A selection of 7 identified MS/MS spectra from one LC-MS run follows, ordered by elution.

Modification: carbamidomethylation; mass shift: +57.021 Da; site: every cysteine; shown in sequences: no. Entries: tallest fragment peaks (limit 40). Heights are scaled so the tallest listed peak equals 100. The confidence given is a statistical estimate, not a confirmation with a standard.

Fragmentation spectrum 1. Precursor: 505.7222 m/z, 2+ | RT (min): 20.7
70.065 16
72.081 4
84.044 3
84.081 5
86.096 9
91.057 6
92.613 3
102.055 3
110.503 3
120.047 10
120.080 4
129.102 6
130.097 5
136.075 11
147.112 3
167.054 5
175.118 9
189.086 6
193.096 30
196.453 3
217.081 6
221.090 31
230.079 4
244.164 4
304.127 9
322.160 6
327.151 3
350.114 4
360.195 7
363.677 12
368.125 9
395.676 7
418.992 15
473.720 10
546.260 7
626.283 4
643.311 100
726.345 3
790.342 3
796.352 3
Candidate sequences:
- GYM[+15.9949]PGENAR	0.99
Modified residues: oxidation on M3; Theoretical neutral mass: 1009.4287 Da
Marked peaks: 175.118 y1 +R | 360.195 y3 +NA | 546.260 y5 +GE | 643.311 y6 +P | 322.160 y6++ | 790.342 y7 +M[+15.9949] | 395.676 y7++ | 221.090 b2 +GY | 368.125 b3 +M[+15.9949] | 626.283 y6-NH3 | 726.345 y7-CH4SO | 363.677 y7-CH4SO++ | 304.127 b3-CH4SO | 350.114 b3-H2O | 193.096 a2 | 473.720 prec-CH4SO++ | 70.065 immonium P | 84.044 immonium E-H2O | 102.055 immonium E | 136.075 immonium Y

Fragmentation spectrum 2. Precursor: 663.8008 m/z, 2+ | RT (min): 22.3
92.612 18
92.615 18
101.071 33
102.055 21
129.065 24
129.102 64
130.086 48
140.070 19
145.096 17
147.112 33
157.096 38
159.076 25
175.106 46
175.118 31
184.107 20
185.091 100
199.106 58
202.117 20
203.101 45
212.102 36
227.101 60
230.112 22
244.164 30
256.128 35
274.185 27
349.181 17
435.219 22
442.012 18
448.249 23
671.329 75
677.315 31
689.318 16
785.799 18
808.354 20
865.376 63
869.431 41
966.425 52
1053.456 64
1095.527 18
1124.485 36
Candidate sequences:
- TTASTGMNDVSSR	0.99
Modified residues: none; Theoretical neutral mass: 1325.5881 Da
Marked peaks: 175.118 y1 +R | 349.181 y3 +SS | 448.249 y4 +V | 677.315 y6 +ND | 808.354 y7 +M | 865.376 y8 +G | 966.425 y9 +T | 1053.456 y10 +S | 1124.485 y11 +A | 203.101 b2 +TT | 185.091 b2-H2O | 256.128 b3-H2O | 175.106 a2 | 159.076 internal AS

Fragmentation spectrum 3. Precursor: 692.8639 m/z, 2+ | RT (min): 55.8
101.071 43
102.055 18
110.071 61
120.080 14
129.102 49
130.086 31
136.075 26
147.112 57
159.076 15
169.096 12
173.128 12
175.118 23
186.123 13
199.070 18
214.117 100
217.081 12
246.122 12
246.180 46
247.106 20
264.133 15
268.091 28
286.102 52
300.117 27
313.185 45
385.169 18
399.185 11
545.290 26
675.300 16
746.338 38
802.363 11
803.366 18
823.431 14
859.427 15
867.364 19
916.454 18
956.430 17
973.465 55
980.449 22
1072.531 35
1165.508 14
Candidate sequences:
- VNVVNLANEQER	0.99
Modified residues: none; Theoretical neutral mass: 1383.7106 Da
Marked peaks: 175.118 y1 +R | 675.300 y5 | 746.338 y6 +A | 859.427 y7 +L | 973.465 y8 +N | 1072.531 y9 +V | 214.117 b2 +VN | 313.185 b3 +V | 956.430 y8-NH3 | 186.123 a2 | 101.071 immonium Q | 102.055 immonium E

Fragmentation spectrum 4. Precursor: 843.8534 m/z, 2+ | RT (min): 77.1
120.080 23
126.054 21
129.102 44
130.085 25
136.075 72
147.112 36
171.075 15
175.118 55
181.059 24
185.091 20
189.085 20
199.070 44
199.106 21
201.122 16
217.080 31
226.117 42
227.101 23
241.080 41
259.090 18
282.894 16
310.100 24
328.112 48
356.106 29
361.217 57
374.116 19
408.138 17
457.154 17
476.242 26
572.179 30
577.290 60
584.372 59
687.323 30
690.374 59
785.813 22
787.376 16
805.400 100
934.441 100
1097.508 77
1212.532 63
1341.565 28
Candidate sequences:
- ESEEDYEDLTDSVR	0.99
Modified residues: none; Theoretical neutral mass: 1685.6904 Da
Marked peaks: 175.118 y1 +R | 361.217 y3 +SV | 476.242 y4 +D | 577.290 y5 +T | 690.374 y6 +L | 805.400 y7 +D | 934.441 y8 +E | 1097.508 y9 +Y | 1212.532 y10 +D | 1341.565 y11 +E | 217.080 b2 +ES | 199.070 b2-H2O | 328.112 b3-H2O | 457.154 b4-H2O | 572.179 b5-H2O | 189.085 a2 | 241.080 internal EE-H2O | 259.090 internal EE | 356.106 internal EED-H2O | 374.116 internal EED | 408.138 internal EDY | 136.075 immonium Y

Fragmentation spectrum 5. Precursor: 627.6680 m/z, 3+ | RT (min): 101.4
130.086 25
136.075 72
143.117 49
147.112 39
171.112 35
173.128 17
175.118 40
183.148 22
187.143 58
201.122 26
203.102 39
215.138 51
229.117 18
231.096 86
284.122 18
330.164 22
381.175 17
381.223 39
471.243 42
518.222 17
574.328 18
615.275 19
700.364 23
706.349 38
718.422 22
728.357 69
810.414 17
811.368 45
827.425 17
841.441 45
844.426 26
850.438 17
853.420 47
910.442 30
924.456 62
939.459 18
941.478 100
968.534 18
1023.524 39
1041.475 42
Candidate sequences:
- LPPGEYAIVPSTFQPHK	0.90
Modified residues: none; Theoretical neutral mass: 1879.9832 Da
Marked peaks: 147.112 y1 +K | 381.223 y3 +PH | 844.426 y7 | 941.478 y8 +P | 471.243 y8++ | 728.357 b7 | 841.441 b8 +I | 130.086 y1-NH3 | 924.456 y8-NH3 | 1023.524 y9-NH3 | 183.148 a2 | 700.364 a7 | 284.122 internal PGE | 381.175 internal PPGE | 518.222 internal PGEYA | 615.275 internal PPGEYA | 136.075 immonium Y

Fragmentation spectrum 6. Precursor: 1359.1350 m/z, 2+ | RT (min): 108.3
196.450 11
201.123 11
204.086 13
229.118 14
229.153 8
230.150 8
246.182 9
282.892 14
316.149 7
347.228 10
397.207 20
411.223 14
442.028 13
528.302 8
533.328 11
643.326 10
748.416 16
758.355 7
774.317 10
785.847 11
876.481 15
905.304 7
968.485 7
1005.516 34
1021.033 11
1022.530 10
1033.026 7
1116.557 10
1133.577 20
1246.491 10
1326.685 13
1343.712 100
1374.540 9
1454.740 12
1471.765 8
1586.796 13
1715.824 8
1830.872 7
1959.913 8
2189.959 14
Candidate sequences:
- LDLSVDDEDEDQPLQEQTNSVTKV	0.99
Modified residues: none; Theoretical neutral mass: 2716.2563 Da
Marked peaks: 246.182 y2 +KV | 347.228 y3 +T | 533.328 y5 +SV | 748.416 y7 +TN | 876.481 y8 +Q | 1005.516 y9 +E | 1133.577 y10 +Q | 1343.712 y12 +PL | 1471.765 y13 +Q | 1586.796 y14 +D | 1715.824 y15 +E | 1830.872 y16 +D | 1959.913 y17 +E | 2189.959 y19 +DD | 229.118 b2 +LD | 528.302 b5 +LSV | 643.326 b6 +D | 758.355 b7 +D | 1246.491 b11 | 1374.540 b12 +Q | 229.153 y2-NH3 | 1116.557 y10-NH3 | 1326.685 y12-NH3 | 1454.740 y13-NH3 | 411.223 b4-H2O | 201.123 a2 | 230.150 internal TK | 316.149 internal DLS

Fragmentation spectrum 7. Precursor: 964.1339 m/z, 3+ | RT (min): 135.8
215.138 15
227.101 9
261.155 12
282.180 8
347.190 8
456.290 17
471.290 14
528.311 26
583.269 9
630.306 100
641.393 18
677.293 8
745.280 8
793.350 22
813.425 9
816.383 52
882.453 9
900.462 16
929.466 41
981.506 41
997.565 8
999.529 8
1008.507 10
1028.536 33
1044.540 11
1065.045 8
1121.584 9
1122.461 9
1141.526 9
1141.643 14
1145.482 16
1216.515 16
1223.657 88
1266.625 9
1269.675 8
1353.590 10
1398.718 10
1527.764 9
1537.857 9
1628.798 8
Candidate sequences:
- GSNTCELIFEDCKIPEENILGPLNK	0.90
Modified residues: only the fixed ones; Theoretical neutral mass: 2889.3888 Da
Marked peaks: 261.155 y2 +NK | 471.290 y4 +PL | 528.311 y5 +G | 641.393 y6 +L | 997.565 y9 +ENI | 1223.657 y11 +PE | 1008.507 y17++ | 1065.045 y18++ +I | 1121.584 y19++ +L | 745.280 b7-NH3 | 583.269 internal PEENI
Apparently also in the isolation window: VSLTEEQLVLWPADAEK [z=2] - 347.190 y3 | 630.306 y6 | 816.383 y7 | 900.462 b8 | 929.466 y8 | 999.529 b9 | 1028.536 y9 | 1269.675 y11 | 1398.718 y12 | 1527.764 y13 | 1628.798 y14

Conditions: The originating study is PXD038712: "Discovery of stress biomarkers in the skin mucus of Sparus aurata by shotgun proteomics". This sample is of Sparus aurata origin. The sample: material: skin mucus; treatment: hypoxia. The sample was digested using trypsin. Mass spectrometer: Q Exactive.